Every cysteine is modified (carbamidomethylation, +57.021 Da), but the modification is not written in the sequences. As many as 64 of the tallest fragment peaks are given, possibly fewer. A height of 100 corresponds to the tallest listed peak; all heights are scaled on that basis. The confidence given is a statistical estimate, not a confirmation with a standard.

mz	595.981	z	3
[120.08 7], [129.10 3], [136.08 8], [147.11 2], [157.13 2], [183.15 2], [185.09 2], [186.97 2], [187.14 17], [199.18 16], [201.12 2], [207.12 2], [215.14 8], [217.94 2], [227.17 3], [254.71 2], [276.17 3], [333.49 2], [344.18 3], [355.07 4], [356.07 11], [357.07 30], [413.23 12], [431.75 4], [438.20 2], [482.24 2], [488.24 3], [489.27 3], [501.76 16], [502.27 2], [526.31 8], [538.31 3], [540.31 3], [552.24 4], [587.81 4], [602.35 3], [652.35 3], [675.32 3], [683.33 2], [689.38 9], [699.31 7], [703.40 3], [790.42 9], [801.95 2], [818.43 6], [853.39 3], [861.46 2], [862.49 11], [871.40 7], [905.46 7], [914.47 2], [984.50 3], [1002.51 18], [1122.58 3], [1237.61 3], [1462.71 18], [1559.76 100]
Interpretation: IIPPQDNFATYLHTR, 99%
Matched intensity: 52%; Cleavages seen: 11 of 14; Observed mass: 1784.921 Da
Peak annotations: 1559.76: y_13, 1462.71: y_12, 199.18: a_2, 413.23: y_3, 790.42: y_6, 689.38: y_5, 526.31: y_4, 136.08: Y immonium, 120.08: F immonium, 699.31: int(PPQDNF), 552.24: int(PPQDN), 276.17: y_2, 488.24: y_12+++, 227.17: b_2, 1237.61: y_10, 1122.58: y_9, 683.33: y_11++, 861.46: y_7, 207.12: y_3++

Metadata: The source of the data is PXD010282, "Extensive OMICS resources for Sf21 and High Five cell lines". Species listed for the study: Spodoptera frugiperda and Trichoplusia ni. Recorded for this sample: strain: High Five; material: cells; extract: tryptic peptides, high pH reversed-phase prefractionated; method: MaxQuant Andromeda peak list, HCD FTMS. Protease: trypsin. Processing: isotope clusters collapsed and converted to charge 1; other peaks left as measured.